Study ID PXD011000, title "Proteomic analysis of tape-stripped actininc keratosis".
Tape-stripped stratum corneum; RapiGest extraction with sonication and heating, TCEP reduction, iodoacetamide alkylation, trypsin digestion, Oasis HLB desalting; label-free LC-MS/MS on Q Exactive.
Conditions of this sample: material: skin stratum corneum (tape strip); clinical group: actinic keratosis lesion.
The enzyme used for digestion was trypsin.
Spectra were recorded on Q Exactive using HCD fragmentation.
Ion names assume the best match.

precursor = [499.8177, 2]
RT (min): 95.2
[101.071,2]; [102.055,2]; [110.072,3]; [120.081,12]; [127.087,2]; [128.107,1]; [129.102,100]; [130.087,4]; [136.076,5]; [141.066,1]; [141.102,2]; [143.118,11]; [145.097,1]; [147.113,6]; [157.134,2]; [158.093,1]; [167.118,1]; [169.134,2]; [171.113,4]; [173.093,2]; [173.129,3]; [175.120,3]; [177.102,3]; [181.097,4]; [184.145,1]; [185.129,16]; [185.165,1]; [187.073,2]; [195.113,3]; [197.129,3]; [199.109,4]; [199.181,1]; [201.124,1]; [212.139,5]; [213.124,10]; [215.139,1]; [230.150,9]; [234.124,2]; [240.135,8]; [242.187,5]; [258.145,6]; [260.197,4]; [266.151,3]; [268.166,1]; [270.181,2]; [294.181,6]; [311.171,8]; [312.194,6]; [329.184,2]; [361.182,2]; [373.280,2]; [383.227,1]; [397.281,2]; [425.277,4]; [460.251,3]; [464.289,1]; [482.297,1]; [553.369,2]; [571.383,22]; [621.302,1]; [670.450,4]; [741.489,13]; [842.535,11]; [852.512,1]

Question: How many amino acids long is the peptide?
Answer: 9 residues.

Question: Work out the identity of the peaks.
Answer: a1 at 129.10, y5 at 571.38, y7 at 741.49, internal AV-CO at 143.12, y8 at 842.54, a2 at 230.15, b2-H2O at 240.14, b3-H2O at 311.17, internal PTL-H2O at 294.18, internal PTL at 312.19, y1 at 147.11, b2 at 258.15, y2-H2O at 242.19, internal PT-H2O at 181.10, y1-NH3 at 130.09, internal PT at 199.11, y6 at 670.45, internal PTLL at 425.28, y2 at 260.20, internal AV at 171.11, internal VP at 197.13, internal TA at 173.09, y3 at 373.28, internal VP-CO at 169.13, y5-H2O at 553.37, b3 at 329.18, internal TL at 215.14, b8 at 852.51, internal AVP at 268.17, internal TA-CO at 145.10

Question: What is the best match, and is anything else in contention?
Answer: (cam)-VTAVPTLLK
P(correct): 85%

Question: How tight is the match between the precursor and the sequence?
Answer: The theoretical value, m/z 499.8159, yields a relative error of +3.7 ppm.

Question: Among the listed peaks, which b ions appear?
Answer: b2, b3 and b8.